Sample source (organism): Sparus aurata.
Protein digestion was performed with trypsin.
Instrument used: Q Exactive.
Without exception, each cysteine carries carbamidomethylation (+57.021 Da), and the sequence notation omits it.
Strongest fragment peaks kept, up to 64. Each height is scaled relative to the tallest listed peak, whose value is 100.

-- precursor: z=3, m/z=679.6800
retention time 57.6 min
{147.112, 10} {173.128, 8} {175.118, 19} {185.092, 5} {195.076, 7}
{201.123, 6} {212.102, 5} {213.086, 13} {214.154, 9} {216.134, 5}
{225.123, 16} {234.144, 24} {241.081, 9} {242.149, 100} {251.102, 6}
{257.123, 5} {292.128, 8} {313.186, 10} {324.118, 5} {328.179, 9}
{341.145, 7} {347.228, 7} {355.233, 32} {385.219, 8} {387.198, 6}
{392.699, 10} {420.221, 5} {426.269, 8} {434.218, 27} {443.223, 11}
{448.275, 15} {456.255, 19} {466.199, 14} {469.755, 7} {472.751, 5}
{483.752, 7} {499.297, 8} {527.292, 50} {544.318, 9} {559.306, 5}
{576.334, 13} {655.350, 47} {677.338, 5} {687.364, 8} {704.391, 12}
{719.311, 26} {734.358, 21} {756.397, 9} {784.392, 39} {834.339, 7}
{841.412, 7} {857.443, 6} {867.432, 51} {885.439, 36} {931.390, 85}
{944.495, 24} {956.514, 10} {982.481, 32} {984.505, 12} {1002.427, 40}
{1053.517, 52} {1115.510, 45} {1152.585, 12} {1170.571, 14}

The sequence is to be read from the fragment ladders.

Precursor: m/z 679.6800; charge: 3+; neutral mass: 2036.018 Da.

y-ion ladder, read starting at the C-terminus, from H2O plus a proton (19.018):
y1 147.112: +128.094 = K
y2 234.144: +87.032 = S
y3 347.228: +113.084 = L/I
y4 448.275: +101.047 = T
y5 576.334: +128.059 = Q
y6 704.391: +128.057 = Q
y8 982.481: +278.090 = a gap that could be D + Y, or F + M, or M + M(+15.99)
y9 1053.517: +71.036 = A
y10 1152.585: +99.068 = V
The whole peptide (MH+) lies 884.44 above the last y ion, matching an open gap

With a proton (1.007) as the starting point, the b ladder from the N-terminus reads:
b? 385.219: +384.212 = an open gap
b? 456.255: +71.036 = A
b? 527.292: +71.037 = A
b? 655.350: +128.058 = Q
b? 784.392: +129.042 = E
b? 885.439: +101.047 = T
b? 984.505: +99.066 = V
b? 1170.571: +186.066 = a gap that could be W, or A + D, or E + G

Joining the ladders at b 1170.571 and y 982.481: 115.02 = D
Joining the ladders at b 1170.571 and y 704.391: 163.07 = Y

From these steps alone: (384.212 Da)AAQETVADYQQTLSK. Leu and Ile weigh the same, so both are written L.

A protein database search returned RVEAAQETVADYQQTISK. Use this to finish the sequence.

- RVE: calculated 384.212, observed 384.212
Peptide mass: 2036.017 Da (calculated).

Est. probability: 0.99
Peaks accounted for: 147.112 y1, 173.128 internal-TV-CO, 201.123 internal-TV, 216.134 y2-H2O, 234.144 y2, 257.123 internal-QQ, 292.128 internal-YQ, 328.179 b6++, 347.228 y3, 385.219 b3, 392.699 b7++, 434.218 b8-H2O++, 443.223 b8++, 448.275 y4, 456.255 b4, 483.752 b9-H2O++, 499.297 a5, 527.292 b5, 559.306 y5-NH3, 576.334 y5, 655.350 b6, 687.364 y6-NH3, 704.391 y6, 756.397 a7, 784.392 b7, 857.443 a8, 867.432 b8-H2O, 885.439 b8, 956.514 a9, 982.481 y8, 984.505 b9, 1053.517 y9, 1152.585 y10, 1170.571 b11
Further peaks fit a co-eluting peptide: IQIAPDSGGMPDR [z=2] - 175.118 y1, 242.149 b2, 355.233 b3, 387.198 y3, 426.269 b4, 719.311 y7, 834.339 y8, 931.390 y9, 1002.427 y10, 1115.510 y11